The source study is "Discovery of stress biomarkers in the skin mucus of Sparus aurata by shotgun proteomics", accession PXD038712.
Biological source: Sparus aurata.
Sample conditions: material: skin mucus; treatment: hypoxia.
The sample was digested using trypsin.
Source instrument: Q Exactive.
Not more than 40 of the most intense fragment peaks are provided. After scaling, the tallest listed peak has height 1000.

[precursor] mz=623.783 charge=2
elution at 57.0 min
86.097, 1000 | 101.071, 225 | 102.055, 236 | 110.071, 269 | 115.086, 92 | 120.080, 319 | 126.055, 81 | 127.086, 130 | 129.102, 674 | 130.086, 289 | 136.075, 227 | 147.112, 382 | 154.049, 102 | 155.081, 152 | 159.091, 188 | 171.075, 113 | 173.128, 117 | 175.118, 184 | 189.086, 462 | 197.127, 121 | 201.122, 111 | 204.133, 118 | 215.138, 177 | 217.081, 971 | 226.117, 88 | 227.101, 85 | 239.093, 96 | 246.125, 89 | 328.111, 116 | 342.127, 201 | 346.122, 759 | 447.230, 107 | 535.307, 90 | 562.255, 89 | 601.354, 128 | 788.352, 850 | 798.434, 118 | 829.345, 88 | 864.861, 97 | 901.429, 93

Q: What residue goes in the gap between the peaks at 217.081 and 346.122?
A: The step is 129.041; glutamate (E) has residue mass 129.043 and matches it.

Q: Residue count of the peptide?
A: It contains 10 residues.

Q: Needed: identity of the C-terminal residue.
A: That is lysine (K).

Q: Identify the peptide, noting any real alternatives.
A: {"SEEIPEDWNK": 0.99}

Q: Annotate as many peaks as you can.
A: y1 147.112 | y3 447.230 | y4 562.255 | y6 788.352 | y7 901.429 | b2 217.081 | b3 346.122 | y1-H2O 129.102 | y1-NH3 130.086 | b3-H2O 328.111 | a2 189.086 | internal PE 227.101 | internal PED 342.127 | imm L/I 86.097 | imm E 102.055 | imm W 159.091

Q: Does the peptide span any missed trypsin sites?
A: Zero.

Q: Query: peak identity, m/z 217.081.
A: That peak, m/z 217.081, is b2: the first 2 residues (SE), charge 1+.

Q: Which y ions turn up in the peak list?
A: y1, y3, y4, y6 and y7.

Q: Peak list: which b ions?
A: b2 and b3.